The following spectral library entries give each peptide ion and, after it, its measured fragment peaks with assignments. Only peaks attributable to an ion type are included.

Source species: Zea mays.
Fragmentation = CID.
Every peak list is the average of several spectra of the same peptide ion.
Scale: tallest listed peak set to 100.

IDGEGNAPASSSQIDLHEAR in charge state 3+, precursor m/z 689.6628
-----
[375.191,5.1] (y3)
[387.182,5.6] (a4)
[415.177,6.7] (b4)
[512.249,10.6] (y4)
[558.242,5.0] (a6)
[569.211,8.8] (b6-NH3)
[586.237,7.6] (b6)
[621.797,9.9] (y11²⁺)
[625.330,9.6] (y5)
[629.282,5.8] (a7)
[639.264,6.3] (b7-H2O)
[640.249,8.7] (b7-NH3)
[657.273,16.4] (b7)
[657.316,7.1] (y12²⁺)
[683.650,9.4] (precursor-H2O³⁺)
[697.334,7.3] (y13-NH3²⁺)
[705.841,100.0] (y13²⁺)
[740.357,19.9] (y6)
[741.359,36.3] (y14²⁺)
[798.380,8.7] (y15²⁺)
[818.380,5.5] (y16-NH3²⁺)
[826.891,26.8] (y16²⁺)
[853.440,13.3] (y7)
[891.412,5.5] (y17²⁺)
[919.921,18.1] (y18²⁺)
[968.925,5.6] (y19-NH3²⁺)
[977.436,19.4] (y19²⁺)
[981.497,5.2] (y8)
[1155.560,4.8] (y10)
[1242.590,5.4] (y11)
[1410.680,4.3] (y13)
-----
ID confidence: very high

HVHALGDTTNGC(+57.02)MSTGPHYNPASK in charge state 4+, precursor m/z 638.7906
-----
[356.176,21.6] (b3-H2O)
[365.677,35.3] (b7²⁺)
[374.185,25.5] (b3)
[402.227,37.5] (y4)
[407.196,31.2] (b8-H2O²⁺)
[416.202,33.2] (b8²⁺)
[445.223,54.0] (b4)
[457.721,35.7] (b9-H2O²⁺)
[516.270,22.7] (y5)
[552.257,31.7] (b11²⁺)
[558.305,37.5] (b5)
[579.772,42.8] (y11²⁺)
[615.327,30.5] (b6)
[634.527,32.4] (precursor-NH3⁴⁺)
[634.778,34.1] (precursor-NH3⁴⁺ isotope)
[645.290,56.2] (y12²⁺)
[679.329,29.5] (y6)
[725.305,49.9] (y13²⁺)
[730.352,82.2] (b7)
[753.815,100.0] (y14²⁺)
[802.324,35.9] (y15-NH3²⁺)
[810.836,96.0] (y15²⁺)
[813.387,32.3] (b8-H2O)
[831.398,42.6] (b8)
[852.850,21.4] (y16-NH3²⁺)
[861.361,32.7] (y16²⁺)
[913.440,26.5] (y8)
[914.439,34.5] (b9-H2O)
[970.460,41.8] (y9)
[1071.506,20.7] (y10)
[1158.539,24.2] (y11)
-----
ID confidence: very high

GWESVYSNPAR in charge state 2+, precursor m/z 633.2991
-----
[244.103,10.8] (b2)
[343.203,7.2] (y3)
[442.165,10.9] (b4-H2O)
[457.240,11.6] (y4)
[460.179,4.1] (b4)
[541.230,13.0] (b5-H2O)
[544.274,26.9] (y5)
[559.243,2.6] (b5)
[707.338,100.0] (y6)
[806.404,29.7] (y7)
[893.439,65.9] (y8)
[1004.463,7.5] (y9-H2O)
[1022.478,37.5] (y9)
-----
ID confidence: very high

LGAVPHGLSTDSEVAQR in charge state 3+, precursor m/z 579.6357
-----
[235.115,10.1] (PH internal)
[242.145,11.2] (b3)
[374.208,31.2] (y3)
[473.275,41.3] (y4)
[602.316,27.7] (y5)
[632.343,12.8] (b7)
[650.309,17.3] (y12²⁺)
[689.347,48.8] (y6)
[689.830,26.5] (y13-H2O²⁺)
[690.334,34.3] (y13-H2O²⁺ isotope)
[698.834,90.3] (y13²⁺)
[745.423,8.9] (b8)
[748.368,18.7] (y14²⁺)
[783.886,25.1] (y15²⁺)
[803.390,14.5] (y16-H2O²⁺)
[804.375,32.9] (y7)
[812.397,100.0] (y16²⁺)
[832.456,9.2] (b9)
[905.419,13.9] (y8)
[992.451,19.6] (y9)
[1048.528,9.3] (b11)
[1135.557,5.4] (b12)
[1162.557,17.3] (y11)
[1264.596,6.7] (b13)
-----
ID confidence: very high

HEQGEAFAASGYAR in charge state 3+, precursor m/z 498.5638
-----
[395.160,6.5] (b3)
[409.214,6.1] (y3)
[452.182,9.9] (b4)
[466.233,24.7] (y4)
[535.257,12.8] (y5-H2O)
[536.252,9.2] (y5-H2O isotope)
[553.264,61.7] (y5)
[581.221,44.5] (b5)
[606.289,13.3] (y6-H2O)
[607.282,8.9] (y6-H2O isotope)
[624.265,19.3] (a6)
[624.299,76.4] (y6)
[634.248,8.1] (b6-H2O)
[652.258,100.0] (b6)
[677.326,12.8] (y7-H2O)
[695.336,64.5] (y7)
[771.329,15.0] (a7)
[799.326,43.4] (b7)
[842.402,9.1] (y8)
[870.361,17.8] (b8)
-----
ID confidence: very high